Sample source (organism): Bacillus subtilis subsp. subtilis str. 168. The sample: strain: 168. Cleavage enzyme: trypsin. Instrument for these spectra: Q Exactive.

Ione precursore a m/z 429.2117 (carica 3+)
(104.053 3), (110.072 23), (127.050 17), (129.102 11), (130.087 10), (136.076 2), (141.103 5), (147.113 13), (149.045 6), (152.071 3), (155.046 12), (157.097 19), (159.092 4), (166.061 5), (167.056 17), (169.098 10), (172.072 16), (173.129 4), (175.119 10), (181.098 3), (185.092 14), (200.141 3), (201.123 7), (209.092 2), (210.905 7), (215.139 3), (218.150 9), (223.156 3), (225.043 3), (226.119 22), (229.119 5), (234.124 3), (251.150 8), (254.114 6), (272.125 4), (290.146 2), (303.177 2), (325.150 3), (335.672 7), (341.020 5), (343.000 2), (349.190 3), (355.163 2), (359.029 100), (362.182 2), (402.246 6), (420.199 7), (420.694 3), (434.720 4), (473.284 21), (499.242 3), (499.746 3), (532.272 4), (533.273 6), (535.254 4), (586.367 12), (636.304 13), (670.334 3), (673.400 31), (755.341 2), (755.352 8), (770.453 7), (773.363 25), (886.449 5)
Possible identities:
* GNVEIHTN(deam)AMAK | fairly high, 95%
PTMs: deamidation on N8
Calculated monoisotopic mass: 1284.6132 Da
Precursor mass error: +0.0 ppm
Intensity explained: 31%
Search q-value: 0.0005
Source protein: Dihydrolipoyl dehydrogenase (pdhD, P21880)
Position in protein: 231-242
Protein's organism: Bacillus subtilis
Measured neutral mass: 1284.613 Da
Order not shown by the fragments: G1-N2, V3-E4, N8-A9
Identified fragments: 104.053 -> M immonium, 110.072 -> H immonium, 129.102 -> y1-H2O, 130.087 -> y1-NH3, 147.113 -> y1, 155.046 -> b2-NH3, 172.072 -> b2, 200.141 -> y2-H2O, 201.123 -> y2-NH3, 218.150 -> y2, 254.114 -> b3-NH3, 349.190 -> y3, 434.720 -> y8-H2O^2+, 499.242 -> y9-H2O^2+, 499.746 -> y9-H2O^2+ iso1, 535.254 -> y5, 636.304 -> y6, 755.352 -> y7-H2O, 773.363 -> y7, 886.449 -> y8